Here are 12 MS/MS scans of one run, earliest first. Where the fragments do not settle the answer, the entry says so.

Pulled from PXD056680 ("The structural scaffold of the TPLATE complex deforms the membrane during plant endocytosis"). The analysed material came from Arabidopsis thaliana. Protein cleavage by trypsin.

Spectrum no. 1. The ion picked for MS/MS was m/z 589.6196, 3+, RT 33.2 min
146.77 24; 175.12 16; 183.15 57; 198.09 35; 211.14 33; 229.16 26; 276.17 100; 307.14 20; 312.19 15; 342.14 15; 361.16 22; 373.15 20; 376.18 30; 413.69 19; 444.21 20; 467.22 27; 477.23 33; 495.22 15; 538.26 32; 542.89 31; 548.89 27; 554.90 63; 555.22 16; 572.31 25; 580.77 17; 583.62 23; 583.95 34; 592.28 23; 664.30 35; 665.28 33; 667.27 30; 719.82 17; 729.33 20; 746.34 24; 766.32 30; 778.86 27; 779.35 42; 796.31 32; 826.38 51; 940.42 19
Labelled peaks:
- 175.12: y1 +R
- 276.17: y2 +T
- 592.28: y5 +NSD
- 729.33: y6 +H
- 826.38: y7 +P
- 413.69: y7^2+
- 940.42: y8 +N
- 664.30: y13^2+
- 778.86: y15^2+ +TQ
- 211.14: b2 +PL
- 312.19: b3 +T
- 746.34: b15^2+
- 719.82: y14-NH3^2+
- 183.15: a2
- 583.62: precursor-H2O^3+
- 583.95: precursor-NH3^3+
Ranking:
1. PLTQGGSSVNPHNSDTR (0.99)

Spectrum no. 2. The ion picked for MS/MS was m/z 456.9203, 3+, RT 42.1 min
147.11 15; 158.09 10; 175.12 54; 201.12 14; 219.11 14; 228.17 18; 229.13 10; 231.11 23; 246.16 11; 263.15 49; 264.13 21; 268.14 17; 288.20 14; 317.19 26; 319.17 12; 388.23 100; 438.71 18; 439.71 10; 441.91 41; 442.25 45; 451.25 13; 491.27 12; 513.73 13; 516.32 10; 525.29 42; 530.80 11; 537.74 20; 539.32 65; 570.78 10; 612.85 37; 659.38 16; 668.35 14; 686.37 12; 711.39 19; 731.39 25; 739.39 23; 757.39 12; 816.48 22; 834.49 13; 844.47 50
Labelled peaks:
- 175.12: y1 +R
- 246.16: y2 +A
- 317.19: y3 +A
- 388.23: y4 +A
- 525.29: y5 +H
- 263.15: y5^2+
- 834.49: y8 +PVL
- 539.32: y10^2+ +SR
- 612.85: y11^2+ +F
- 268.14: b4^2+
- 731.39: b6 +PV
- 844.47: b7 +L
- 491.27: b8^2+ +H
- 158.09: y1-NH3
- 229.13: y2-NH3
- 530.80: y10-NH3^2+
- 264.13: a2
- 451.25: precursor-NH3^3+
Ranking:
1. [Carbamidomethyl]-SFSRPVLHAAAR (0.85)
2. something unlisted (0.15)

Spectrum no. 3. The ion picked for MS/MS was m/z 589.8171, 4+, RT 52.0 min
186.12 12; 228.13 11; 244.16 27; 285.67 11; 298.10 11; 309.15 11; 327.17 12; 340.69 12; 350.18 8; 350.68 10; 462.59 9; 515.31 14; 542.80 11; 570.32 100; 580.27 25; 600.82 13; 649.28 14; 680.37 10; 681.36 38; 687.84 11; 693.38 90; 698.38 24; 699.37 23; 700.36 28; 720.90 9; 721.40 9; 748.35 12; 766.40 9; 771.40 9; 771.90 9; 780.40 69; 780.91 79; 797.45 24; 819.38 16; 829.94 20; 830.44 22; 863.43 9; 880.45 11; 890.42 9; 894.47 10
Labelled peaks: -
Ranking: unassigned

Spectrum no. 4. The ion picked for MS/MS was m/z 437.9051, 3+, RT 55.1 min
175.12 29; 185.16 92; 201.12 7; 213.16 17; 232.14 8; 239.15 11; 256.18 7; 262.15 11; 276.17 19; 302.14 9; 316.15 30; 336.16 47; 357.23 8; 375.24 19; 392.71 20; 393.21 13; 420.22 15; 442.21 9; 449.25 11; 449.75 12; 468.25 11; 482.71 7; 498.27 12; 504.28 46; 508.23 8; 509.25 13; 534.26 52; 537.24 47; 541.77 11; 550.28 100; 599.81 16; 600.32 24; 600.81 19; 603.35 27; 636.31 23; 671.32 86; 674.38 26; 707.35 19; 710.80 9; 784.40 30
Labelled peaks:
- 175.12: y1 +R
- 420.22: y4 +SSA
- 534.26: y5 +N
- 671.32: y6 +H
- 336.16: y6^2+
- 784.40: y7 +L
- 392.71: y7^2+
- 449.25: y8^2+ +I
- 550.28: y10^2+ +SD
- 599.81: y11^2+ +V
- 213.16: b2 +LV
- 185.16: a2
- 302.14: internal VSD
- 316.15: internal SDI
- 449.75: y8^2+ iso1
Ranking:
1. LVSDILHNSSAR (0.90)
2. LVSDIIHNSSAR (0.10)
These differ only by I and L, which have the same mass.

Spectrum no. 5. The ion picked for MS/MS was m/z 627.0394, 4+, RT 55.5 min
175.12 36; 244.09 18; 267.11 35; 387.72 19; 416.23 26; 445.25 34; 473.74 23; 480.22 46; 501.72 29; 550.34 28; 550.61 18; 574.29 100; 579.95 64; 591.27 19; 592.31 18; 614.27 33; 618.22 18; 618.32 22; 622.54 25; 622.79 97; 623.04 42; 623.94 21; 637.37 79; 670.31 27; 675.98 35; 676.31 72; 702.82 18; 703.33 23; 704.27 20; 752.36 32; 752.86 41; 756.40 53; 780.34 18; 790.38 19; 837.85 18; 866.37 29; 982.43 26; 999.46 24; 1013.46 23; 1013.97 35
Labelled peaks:
- 175.12: y1 +R
- 550.34: y4 +IYV
- 637.37: y5 +S
- 387.72: y6^2+ +H
- 416.23: y7^2+ +G
- 473.74: y8^2+ +D
- 702.82: y12^2+
- 752.36: y13^2+ +V
- 1013.46: y18^2+
- 675.98: y18^3+
- 267.11: b2 +HE
- 480.22: b4 +NV
- 501.72: b9^2+
- 780.34: b14^2+
- 837.85: b15^2+ +D
- 866.37: b16^2+ +G
- 622.54: precursor-H2O^4+
- 622.79: precursor-NH3^4+
- 244.09: internal EN
- 623.04: precursor-NH3^4+ iso1
- 676.31: y18^3+ iso1
- 703.33: y12^2+ iso1
- 752.86: y13^2+ iso1
- 1013.97: y18^2+ iso1
Ranking:
1. HENVPNSSHVDVEDDGHSIYVR (0.90)

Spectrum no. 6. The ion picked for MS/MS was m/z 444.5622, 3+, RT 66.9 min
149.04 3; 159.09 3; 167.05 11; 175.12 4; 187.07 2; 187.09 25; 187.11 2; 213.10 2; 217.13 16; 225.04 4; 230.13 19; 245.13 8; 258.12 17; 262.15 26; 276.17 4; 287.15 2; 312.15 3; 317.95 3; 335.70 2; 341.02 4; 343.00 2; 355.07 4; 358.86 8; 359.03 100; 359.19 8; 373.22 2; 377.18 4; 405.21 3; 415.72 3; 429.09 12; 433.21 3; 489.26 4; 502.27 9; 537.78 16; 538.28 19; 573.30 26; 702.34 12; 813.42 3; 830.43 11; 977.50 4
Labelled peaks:
- 175.12: y1 +R
- 262.15: y2 +S
- 377.18: y3 +D
- 573.30: y5 +PV
- 287.15: y5^2+
- 702.34: y6 +E
- 830.43: y7 +K
- 415.72: y7^2+
- 977.50: y8 +F
- 489.26: y8^2+
- 537.78: y9^2+ +P
- 358.86: y9^3+
- 258.12: b2 +AW
- 245.13: y2-NH3
- 230.13: a2
- 312.15: internal PVD
- 405.21: internal FKE
- 502.27: internal PFKE
- 159.09: imm(W)
- 359.19: y9^3+ iso1
- 538.28: y9^2+ iso1
Ranking:
1. AWPFKEPVDSR (0.99)

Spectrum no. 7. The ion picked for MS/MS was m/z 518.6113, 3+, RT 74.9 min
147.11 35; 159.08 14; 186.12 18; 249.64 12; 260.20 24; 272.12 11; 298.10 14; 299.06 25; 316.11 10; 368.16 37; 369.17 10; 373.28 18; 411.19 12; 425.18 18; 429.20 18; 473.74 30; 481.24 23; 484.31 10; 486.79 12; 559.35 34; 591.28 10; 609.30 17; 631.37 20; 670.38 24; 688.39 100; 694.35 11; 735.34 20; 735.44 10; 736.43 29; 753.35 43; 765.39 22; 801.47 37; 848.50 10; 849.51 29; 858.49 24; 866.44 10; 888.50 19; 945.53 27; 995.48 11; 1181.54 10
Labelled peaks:
- 147.11: y1 +K
- 260.20: y2 +I
- 373.28: y3 +L
- 559.35: y4 +E[Carbamidomethyl]
- 688.39: y5 +E
- 801.47: y6 +L
- 858.49: y7 +G
- 945.53: y8 +S
- 368.16: b3 +TEH
- 481.24: b4 +I
- 609.30: b5 +Q
- 753.35: b7 +SG
- 866.44: b8 +L
- 995.48: b9 +E
- 1181.54: b10 +E[Carbamidomethyl]
- 591.28: b10^2+
- 670.38: y5-H2O
- 735.34: b7-H2O
- 298.10: internal EE[Carbamidomethyl]-H2O
- 316.11: internal EE[Carbamidomethyl]
- 411.19: internal LEE[Carbamidomethyl]-H2O
- 429.20: internal LEE[Carbamidomethyl]
Ranking:
1. TEHIQSGLEE[Carbamidomethyl]LIK (0.85)
2. something unlisted (0.15)

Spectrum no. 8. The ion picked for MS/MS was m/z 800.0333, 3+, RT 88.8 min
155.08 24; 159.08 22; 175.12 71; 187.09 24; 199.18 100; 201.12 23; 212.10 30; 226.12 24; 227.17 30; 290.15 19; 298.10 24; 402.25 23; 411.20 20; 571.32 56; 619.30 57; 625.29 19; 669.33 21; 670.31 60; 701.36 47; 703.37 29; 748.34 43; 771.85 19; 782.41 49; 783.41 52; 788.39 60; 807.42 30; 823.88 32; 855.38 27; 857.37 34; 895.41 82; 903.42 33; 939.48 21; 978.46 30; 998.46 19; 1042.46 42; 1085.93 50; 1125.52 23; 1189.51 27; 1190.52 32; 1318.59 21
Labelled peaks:
- 175.12: y1 +R
- 290.15: y2 +D
- 619.30: y5 +TEV
- 748.34: y6 +E
- 895.41: y7 +F
- 1042.46: y8 +M[Oxidation]
- 1189.51: y9 +F
- 771.85: y12^2+ +PQQ
- 670.31: b7
- 855.38: b9 +QG
- 978.46: y8-CH4SO
- 1125.52: y20-H2O^2+
- 298.10: b3-H2O
- 411.20: internal QGPQ
- 1190.52: y9 iso1
Ranking:
1. EADPSGIQGPQQFM[Oxidation]FETEVDR isolated at M+1 (0.90)

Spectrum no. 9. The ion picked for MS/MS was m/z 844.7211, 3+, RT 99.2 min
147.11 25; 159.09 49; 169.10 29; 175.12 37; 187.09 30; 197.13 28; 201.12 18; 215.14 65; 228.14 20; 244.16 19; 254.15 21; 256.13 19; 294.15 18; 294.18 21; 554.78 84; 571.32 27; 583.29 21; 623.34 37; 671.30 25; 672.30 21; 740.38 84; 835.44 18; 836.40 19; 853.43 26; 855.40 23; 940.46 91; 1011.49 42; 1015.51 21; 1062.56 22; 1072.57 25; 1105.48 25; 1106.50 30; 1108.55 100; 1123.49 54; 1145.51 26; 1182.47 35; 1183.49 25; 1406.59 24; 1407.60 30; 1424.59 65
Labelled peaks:
- 147.11: y1 +K
- 294.18: y2 +F
- 623.34: y5 +TDL
- 853.43: y7 +TE
- 940.46: y8 +S
- 1011.49: y9 +A
- 1108.55: y10 +P
- 554.78: y10^2+
- 1145.51: y19^2+
- 1123.49: b9
- 1424.59: b11 +WD
- 836.40: y7-NH3
- 1105.48: b9-H2O
- 1406.59: b11-H2O
- 215.14: a2
- 169.10: internal PA
- 256.13: internal PAS
- 159.09: imm(W)
- 1407.60: b11-H2O iso1
Ranking:
1. EIAEEH[Carbamidomethyl]ELDWDPASTETDLFK (0.20)
2. EIAEE[Carbamidomethyl]HELDWDPASTETDLFK (0.05)
3. EIAE[Carbamidomethyl]EHELDWDPASTETDLFK (0.05)
4. EIAEEHE[Carbamidomethyl]LDWDPASTETDLFK (0.05)
5. something unlisted (0.65)
The site of the modification is ambiguous.

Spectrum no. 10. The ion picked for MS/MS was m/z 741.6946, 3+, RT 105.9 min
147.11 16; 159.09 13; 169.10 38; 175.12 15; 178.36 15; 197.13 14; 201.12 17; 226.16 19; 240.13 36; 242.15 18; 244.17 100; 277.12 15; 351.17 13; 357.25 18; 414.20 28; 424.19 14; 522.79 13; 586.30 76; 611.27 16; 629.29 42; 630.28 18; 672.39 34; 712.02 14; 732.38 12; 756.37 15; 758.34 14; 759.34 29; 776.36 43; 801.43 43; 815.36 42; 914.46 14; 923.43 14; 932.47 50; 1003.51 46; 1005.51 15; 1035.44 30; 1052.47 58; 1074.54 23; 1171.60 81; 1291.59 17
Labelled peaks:
- 147.11: y1 +K
- 244.17: y2 +P
- 357.25: y3 +I
- 672.39: y6 +SID
- 801.43: y7 +E
- 932.47: y8 +M
- 1003.51: y9 +A
- 1074.54: y10 +A
- 1171.60: y11 +P
- 586.30: y11^2+
- 414.20: b4
- 629.29: b6 +TN
- 776.36: b7 +F
- 923.43: b8 +F
- 1052.47: b9 +E
- 1291.59: b12 +PAA
- 226.16: y2-H2O
- 914.46: y8-H2O
- 611.27: b6-H2O
- 758.34: b7-H2O
- 759.34: b7-NH3
- 1035.44: b9-NH3
- 169.10: internal PA
- 201.12: internal SI
- 240.13: internal PAA
- 277.12: internal FE
Ranking:
1. PSTQTNFFEPAAMESIDIPK (0.99)

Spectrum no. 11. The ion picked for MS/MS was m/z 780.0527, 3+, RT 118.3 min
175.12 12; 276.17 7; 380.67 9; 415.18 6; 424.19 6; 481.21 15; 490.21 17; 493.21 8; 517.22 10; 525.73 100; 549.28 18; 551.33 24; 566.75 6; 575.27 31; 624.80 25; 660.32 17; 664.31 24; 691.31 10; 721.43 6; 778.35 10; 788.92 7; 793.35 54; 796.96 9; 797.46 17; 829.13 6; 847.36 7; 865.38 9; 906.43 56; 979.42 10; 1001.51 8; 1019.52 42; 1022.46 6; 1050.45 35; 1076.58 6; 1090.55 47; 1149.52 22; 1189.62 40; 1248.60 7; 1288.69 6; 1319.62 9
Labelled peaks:
- 175.12: y1 +R
- 549.28: y4 +C[Carbamidomethyl]TI
- 664.31: y5 +D
- 793.35: y6 +E
- 906.43: y7 +L
- 1019.52: y8 +I
- 1090.55: y9 +A
- 1189.62: y10 +V
- 1288.69: y11 +V
- 424.19: b3 +M[Oxidation]LY
- 493.21: b4 +S[Dehydrated]
- 691.31: b6 +PT
- 778.35: b7 +S
- 865.38: b8 +S
- 979.42: b9 +N
- 1050.45: b10 +A
- 1149.52: b11 +V
- 1248.60: b12 +V
- 1319.62: b13 +A
- 1001.51: y8-H2O
- 847.36: b8-H2O
- 1022.46: a10
Ranking:
1. M[Oxidation]LYS[Dehydrated]PTSSNAVVAILEDC[Carbamidomethyl]TIR (0.35)
2. M[Oxidation]LYSPT[Dehydrated]SSNAVVAILEDC[Carbamidomethyl]TIR (0.20)
3. M[Oxidation]LYSPTS[Dehydrated]SNAVVAILEDC[Carbamidomethyl]TIR (0.20)
4. M[Oxidation]LYSPTSS[Dehydrated]NAVVAILEDC[Carbamidomethyl]TIR (0.15)
The site of the modification is ambiguous.

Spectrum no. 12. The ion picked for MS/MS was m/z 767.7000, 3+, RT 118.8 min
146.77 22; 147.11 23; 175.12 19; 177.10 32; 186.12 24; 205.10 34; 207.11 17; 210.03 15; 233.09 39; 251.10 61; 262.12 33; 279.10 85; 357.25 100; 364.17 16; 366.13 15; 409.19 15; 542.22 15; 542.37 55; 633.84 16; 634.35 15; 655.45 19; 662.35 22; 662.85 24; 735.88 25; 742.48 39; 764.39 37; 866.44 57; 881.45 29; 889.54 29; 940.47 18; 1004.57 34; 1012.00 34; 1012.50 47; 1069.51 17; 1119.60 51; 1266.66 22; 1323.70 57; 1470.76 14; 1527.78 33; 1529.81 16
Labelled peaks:
- 147.11: y1 +K
- 357.25: y3 +PI
- 542.37: y4 +K[Carbamidomethyl]
- 655.45: y5 +I
- 742.48: y6 +S
- 889.54: y7 +F
- 1004.57: y8 +D
- 1119.60: y9 +D
- 1266.66: y10 +F
- 633.84: y10^2+
- 1323.70: y11 +G
- 662.35: y11^2+
- 1470.76: y12 +F
- 735.88: y12^2+
- 1527.78: y13 +G
- 764.39: y13^2+
- 866.44: y15^2+ +GF
- 1012.00: y18^2+ +SGF
- 1069.51: y19^2+ +D
- 279.10: b2 +YD
- 366.13: b3 +S
- 251.10: a2
- 177.10: internal GF-CO
- 205.10: internal GF
- 262.12: internal GFG
- 409.19: internal GFGF
- 662.85: y11^2+ iso1
- 1012.50: y18^2+ iso1
Ranking:
1. YDSGFGFGFGFDDFSIK[Carbamidomethyl]PIK (0.90)